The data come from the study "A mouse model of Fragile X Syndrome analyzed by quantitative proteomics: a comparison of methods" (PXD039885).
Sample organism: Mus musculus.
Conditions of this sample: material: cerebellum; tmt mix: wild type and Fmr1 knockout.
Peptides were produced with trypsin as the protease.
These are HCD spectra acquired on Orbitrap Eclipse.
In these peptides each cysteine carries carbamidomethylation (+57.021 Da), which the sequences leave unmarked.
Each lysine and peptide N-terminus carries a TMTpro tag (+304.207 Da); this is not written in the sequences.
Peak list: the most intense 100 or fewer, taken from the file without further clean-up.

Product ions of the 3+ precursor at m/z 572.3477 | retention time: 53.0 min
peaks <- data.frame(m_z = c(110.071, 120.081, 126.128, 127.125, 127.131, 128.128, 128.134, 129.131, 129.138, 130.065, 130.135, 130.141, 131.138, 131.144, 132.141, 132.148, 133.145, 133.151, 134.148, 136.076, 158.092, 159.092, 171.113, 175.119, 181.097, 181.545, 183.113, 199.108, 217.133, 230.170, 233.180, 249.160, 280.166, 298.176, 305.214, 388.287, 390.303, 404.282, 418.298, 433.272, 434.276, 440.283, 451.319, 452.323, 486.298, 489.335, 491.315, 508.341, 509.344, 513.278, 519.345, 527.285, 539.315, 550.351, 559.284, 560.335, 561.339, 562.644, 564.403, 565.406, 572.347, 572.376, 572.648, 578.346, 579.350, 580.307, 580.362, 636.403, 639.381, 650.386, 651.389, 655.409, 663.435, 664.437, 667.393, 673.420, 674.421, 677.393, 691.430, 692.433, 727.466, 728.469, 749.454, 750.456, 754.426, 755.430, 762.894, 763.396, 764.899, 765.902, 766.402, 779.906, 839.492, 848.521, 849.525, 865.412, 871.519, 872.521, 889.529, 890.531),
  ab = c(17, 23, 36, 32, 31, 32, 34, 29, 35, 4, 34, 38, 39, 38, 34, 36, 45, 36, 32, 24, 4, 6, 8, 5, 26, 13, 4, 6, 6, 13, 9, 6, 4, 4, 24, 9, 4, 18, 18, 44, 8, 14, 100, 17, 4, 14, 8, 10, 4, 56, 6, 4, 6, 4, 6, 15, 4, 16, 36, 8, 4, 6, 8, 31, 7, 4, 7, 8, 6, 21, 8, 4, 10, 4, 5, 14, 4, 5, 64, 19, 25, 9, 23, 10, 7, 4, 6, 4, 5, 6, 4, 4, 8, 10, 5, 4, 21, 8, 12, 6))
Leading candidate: LTMVVLSSEK
Certainty: 0.99
Modifications: only the fixed ones; Chemical formula: C64[13C]14H137N13[15N]4O22S; Calculated monoisotopic mass: 1714.0196 Da; Precursor error: +1.0 ppm; Share of listed intensity explained: 51%; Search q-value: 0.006; From protein: THO complex subunit 2 (Thoc2, B1AZI6); Position in protein: 313-322; Organism: Mus musculus
Ions assigned:
  126.128 reporter
  127.125 reporter
  127.131 reporter
  128.128 reporter
  128.134 reporter
  129.131 reporter
  129.138 reporter
  130.135 reporter
  130.141 reporter
  131.138 reporter
  131.144 reporter
  132.141 reporter
  132.148 reporter
  133.145 reporter
  133.151 reporter
  134.148 reporter
  305.214 cleaved tag
  390.303 a1
  418.298 b1
  451.319 y1
  452.323 y1 iso1
  519.345 b2
  572.347 precursor³⁺
  580.362 y2
  650.386 b3
  651.389 b3 iso1
  667.393 y3
  749.454 b4
  750.456 b4 iso1
  754.426 y4
  755.430 y4 iso1
  848.521 b5
  849.525 b5 iso1
Probable second peptide in the scan: VSSLPTVYLK, charge 3, m/z 572.36; its peaks: b2 491.315, y2 564.403, b3 578.346, b4 691.430, y3 727.466, b6 889.529